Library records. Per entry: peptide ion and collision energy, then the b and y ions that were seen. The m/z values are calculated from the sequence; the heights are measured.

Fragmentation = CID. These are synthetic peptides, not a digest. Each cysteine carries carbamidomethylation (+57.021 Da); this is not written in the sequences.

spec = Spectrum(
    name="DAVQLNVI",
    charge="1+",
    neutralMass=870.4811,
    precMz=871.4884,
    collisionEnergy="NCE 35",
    peaks={286.140: (2, "b_3"), 414.198: (4, "b_4"), 458.297: (5, "y_4"), 527.282: (24, "b_5"), 586.356: (13, "y_5"), 641.325: (23, "b_6"), 685.424: (4, "y_6"), 740.394: (100, "b_7")}
)

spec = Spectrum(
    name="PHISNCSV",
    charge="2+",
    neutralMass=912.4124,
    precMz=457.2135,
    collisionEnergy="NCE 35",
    peaks={205.118: (37, "y_2"), 235.119: (27, "b_2"), 275.143: (4, "b_5²⁺"), 348.203: (18, "b_3"), 355.158: (14, "b_6²⁺"), 365.149: (29, "y_3"), 398.674: (100, "b_7²⁺"), 408.687: (2, "y_7²⁺"), 435.235: (20, "b_4"), 479.192: (14, "y_4"), 549.278: (28, "b_5"), 566.224: (22, "y_5"), 679.308: (7, "y_6"), 709.309: (55, "b_6"), 796.341: (56, "b_7")}
)

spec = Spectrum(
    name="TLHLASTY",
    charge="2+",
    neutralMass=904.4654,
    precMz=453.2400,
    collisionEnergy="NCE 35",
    peaks={182.081: (100, "y_1"), 215.139: (5, "b_2"), 283.129: (33, "y_2"), 352.198: (16, "b_3"), 362.703: (11, "b_7²⁺"), 370.161: (19, "y_3"), 441.198: (3, "y_4"), 465.282: (9, "b_4"), 536.319: (61, "b_5"), 554.282: (7, "y_5"), 623.351: (36, "b_6"), 691.341: (11, "y_6"), 724.399: (99, "b_7")}
)

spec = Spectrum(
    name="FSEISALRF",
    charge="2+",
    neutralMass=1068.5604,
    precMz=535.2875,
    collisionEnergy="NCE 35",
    peaks={166.086: (5, "y_1"), 235.108: (15, "b_2"), 322.187: (23, "y_2"), 364.150: (23, "b_3"), 418.237: (4, "y_7²⁺"), 435.271: (25, "y_3"), 452.748: (67, "b_8²⁺"), 461.753: (2, "y_8²⁺"), 477.234: (31, "b_4"), 506.309: (29, "y_4"), 564.266: (7, "b_5"), 593.341: (100, "y_5"), 635.304: (7, "b_6"), 706.425: (38, "y_6"), 748.388: (6, "b_7"), 835.467: (33, "y_7"), 904.489: (22, "b_8"), 922.499: (6, "y_8")}
)